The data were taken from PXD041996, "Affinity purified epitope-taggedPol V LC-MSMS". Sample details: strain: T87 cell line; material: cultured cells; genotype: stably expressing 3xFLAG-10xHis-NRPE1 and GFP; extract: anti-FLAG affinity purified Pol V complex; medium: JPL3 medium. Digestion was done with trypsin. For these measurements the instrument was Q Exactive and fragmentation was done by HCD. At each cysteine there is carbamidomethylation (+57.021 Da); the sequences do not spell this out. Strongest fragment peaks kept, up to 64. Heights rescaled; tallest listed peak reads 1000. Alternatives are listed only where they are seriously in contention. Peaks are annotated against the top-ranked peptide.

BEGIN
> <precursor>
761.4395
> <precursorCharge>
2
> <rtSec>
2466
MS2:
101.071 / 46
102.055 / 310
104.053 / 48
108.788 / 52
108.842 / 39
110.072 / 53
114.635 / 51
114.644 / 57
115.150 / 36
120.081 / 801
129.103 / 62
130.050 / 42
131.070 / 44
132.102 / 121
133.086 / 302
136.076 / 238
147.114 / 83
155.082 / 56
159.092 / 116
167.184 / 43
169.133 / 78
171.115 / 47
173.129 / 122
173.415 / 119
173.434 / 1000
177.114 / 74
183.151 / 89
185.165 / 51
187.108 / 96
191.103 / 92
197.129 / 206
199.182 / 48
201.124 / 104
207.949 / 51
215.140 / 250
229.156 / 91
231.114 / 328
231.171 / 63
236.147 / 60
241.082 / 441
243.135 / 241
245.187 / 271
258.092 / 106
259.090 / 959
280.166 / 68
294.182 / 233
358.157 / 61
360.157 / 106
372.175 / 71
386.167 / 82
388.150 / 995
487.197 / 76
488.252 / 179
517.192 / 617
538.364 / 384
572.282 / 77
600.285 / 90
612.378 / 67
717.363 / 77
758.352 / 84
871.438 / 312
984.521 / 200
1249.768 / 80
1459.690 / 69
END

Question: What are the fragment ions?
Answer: 132.10: y1 +L, 245.19: y2 +I, 538.36: y5 +PPV, 487.20: b4, 600.29: b5 +L, 758.35: b7 +TG, 871.44: b8 +L, 984.52: b9 +L, 110.07: immonium H, 136.08: immonium Y

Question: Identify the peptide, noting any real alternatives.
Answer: DAHYLTGLLPPVIL (99%)

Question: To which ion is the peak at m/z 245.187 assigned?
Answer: That's y2 at m/z 245.187, in other words the last 2 residues (IL), charge 1+.

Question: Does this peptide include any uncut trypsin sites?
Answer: Zero.

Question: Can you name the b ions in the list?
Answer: b4, b5, b7, b8 and b9.

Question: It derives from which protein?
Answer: NADP-dependent malic enzyme 2 (NADP-ME2, Q9LYG3), residues 70 to 83.